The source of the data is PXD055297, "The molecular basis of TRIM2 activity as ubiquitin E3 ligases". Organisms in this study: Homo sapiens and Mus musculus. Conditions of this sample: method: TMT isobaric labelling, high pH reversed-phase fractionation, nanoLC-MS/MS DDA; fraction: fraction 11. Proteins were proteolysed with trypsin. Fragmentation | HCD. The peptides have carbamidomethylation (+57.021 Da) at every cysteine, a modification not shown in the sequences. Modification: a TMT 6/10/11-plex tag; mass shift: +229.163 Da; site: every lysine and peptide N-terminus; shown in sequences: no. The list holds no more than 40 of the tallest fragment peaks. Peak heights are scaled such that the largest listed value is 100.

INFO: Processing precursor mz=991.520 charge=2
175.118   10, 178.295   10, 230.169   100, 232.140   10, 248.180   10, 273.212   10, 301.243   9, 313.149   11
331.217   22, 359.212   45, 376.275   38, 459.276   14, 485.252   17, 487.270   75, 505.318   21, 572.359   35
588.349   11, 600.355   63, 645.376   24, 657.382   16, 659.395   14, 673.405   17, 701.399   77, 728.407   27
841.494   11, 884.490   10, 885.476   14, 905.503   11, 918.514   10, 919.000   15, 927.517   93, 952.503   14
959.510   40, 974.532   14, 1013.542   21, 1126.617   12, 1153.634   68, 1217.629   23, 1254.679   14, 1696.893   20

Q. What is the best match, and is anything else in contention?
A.
  EQLTPSQLM[+15.9949]GM[+15.9949]EK (confidence 0.99)

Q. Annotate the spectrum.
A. tag ion (230.169), int(PSQ) (313.149), a1 (331.217), b1 (359.212), y1 (376.275), a2 (459.276), y6²⁺ (485.252), b2 (487.270), y2 (505.318), a3 (572.359), b3 (600.355), y4-CH4SO (645.376), a4 (673.405), b4 (701.399), b6 (885.476), b7 (1013.542), b8 (1126.617), y9-CH4SO (1217.629)